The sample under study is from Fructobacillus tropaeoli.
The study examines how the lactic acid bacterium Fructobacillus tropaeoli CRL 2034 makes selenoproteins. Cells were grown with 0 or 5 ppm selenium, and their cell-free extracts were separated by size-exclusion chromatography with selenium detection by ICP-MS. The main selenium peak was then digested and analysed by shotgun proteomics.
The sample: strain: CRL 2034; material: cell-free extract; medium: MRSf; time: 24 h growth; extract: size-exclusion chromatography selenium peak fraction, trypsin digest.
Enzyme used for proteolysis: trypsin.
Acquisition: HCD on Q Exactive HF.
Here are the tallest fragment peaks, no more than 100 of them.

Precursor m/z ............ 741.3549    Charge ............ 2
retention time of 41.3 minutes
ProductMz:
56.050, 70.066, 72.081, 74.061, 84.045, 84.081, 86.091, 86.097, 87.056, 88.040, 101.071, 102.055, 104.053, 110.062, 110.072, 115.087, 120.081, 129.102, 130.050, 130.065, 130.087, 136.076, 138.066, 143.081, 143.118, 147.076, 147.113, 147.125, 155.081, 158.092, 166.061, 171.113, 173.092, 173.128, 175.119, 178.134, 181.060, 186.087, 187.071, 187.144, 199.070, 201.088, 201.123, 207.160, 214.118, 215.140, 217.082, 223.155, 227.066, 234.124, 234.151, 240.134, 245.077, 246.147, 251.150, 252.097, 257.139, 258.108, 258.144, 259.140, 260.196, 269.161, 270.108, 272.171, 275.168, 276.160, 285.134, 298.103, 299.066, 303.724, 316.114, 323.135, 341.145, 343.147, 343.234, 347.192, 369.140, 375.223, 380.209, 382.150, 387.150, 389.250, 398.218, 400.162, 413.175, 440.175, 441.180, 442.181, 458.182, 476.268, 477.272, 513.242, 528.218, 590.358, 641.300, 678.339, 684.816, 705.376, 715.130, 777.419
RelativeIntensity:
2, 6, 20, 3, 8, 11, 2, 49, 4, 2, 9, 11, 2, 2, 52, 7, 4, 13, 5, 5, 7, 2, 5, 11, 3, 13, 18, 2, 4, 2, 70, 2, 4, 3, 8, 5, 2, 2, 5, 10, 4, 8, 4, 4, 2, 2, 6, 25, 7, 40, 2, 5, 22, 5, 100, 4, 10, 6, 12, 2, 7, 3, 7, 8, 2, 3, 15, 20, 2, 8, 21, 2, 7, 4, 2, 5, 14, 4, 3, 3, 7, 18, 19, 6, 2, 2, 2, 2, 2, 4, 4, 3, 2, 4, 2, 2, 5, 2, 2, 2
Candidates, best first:
1. IHFDGAYSSDLTR (prob. 99%)
Molecular formula: C65H96N18O22
Monoisotopic mass: 1480.6947 Da
Bonds covered: 8 of 12
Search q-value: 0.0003
Protein match: Broad specificity phosphatase PhoE (PhoE) (FTRO_0060940, A0A3F3H0P5)
Order taken from the database: G5-A6, S8-D10, L11-T12
Peaks accounted for: b2 251.150 | imm H 110.072 | imm L/I 86.097 | a2 223.155 | b3 398.218 | y3 389.250 | y1 175.119 | int. HFD 400.162 | y12^2 684.816 | imm F 120.081 | b4 513.242 | imm T 74.061 | b3-H2O 380.209 | y6 678.339 | imm Y 136.076 | y2-NH3 259.140 | y1-NH3 158.092 | b6 641.300 | imm D 88.040